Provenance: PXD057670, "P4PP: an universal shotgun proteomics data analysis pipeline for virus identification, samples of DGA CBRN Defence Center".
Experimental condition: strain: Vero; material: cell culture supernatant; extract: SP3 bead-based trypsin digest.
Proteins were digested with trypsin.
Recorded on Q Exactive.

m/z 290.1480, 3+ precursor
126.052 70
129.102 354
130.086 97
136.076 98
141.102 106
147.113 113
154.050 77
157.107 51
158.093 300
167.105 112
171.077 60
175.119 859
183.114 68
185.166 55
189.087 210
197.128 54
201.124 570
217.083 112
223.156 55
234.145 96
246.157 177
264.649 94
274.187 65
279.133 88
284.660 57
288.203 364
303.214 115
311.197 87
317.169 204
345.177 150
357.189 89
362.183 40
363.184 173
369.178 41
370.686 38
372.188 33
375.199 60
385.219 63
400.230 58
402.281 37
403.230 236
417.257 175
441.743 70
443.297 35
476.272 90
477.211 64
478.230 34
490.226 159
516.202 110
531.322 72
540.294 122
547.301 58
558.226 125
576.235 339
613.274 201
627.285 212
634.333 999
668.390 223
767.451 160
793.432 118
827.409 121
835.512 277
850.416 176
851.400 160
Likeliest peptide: QLHDEAR
Confidence: almost certain
PTMs: none; Formula: C35H57N13O13; Theoretical neutral mass: 867.4199 Da; Precursor error: +2.6 ppm; Intensity explained: 21%; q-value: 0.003; Source protein: Vinculin (VCL, A0A0D9R9G7); Measured neutral mass: 867.422 Da; Residues the ladder does not order: none
Fragment ions:
126.052 70 ?
129.102 354 ?
130.086 97 ?
136.076 98 ?
141.102 106 ?
147.113 113 ?
154.050 77 ?
157.107 51 y1-H2O
158.093 300 y1-NH3
167.105 112 ?
171.077 60 ?
175.119 859 y1
183.114 68 ?
185.166 55 ?
189.087 210 ?
197.128 54 ?
201.124 570 ?
217.083 112 ?
223.156 55 ?
234.145 96 ?
246.157 177 y2
264.649 94 ?
274.187 65 ?
279.133 88 ?
284.660 57 ?
288.203 364 ?
303.214 115 ?
311.197 87 ?
317.169 204 ?
345.177 150 ?
357.189 89 y3-H2O
362.183 40 b3-NH3
363.184 173 ?
369.178 41 ?
370.686 38 y6^2
372.188 33 ?
375.199 60 y3
385.219 63 ?
400.230 58 ?
402.281 37 ?
403.230 236 ?
417.257 175 ?
441.743 70 ?
443.297 35 ?
476.272 90 ?
477.211 64 b4-NH3
478.230 34 ?
490.226 159 y4
516.202 110 ?
531.322 72 ?
540.294 122 ?
547.301 58 ?
558.226 125 ?
576.235 339 ?
613.274 201 ?
627.285 212 y5
634.333 999 ?
668.390 223 ?
767.451 160 ?
793.432 118 ?
827.409 121 ?
835.512 277 ?
850.416 176 ?
851.400 160 ?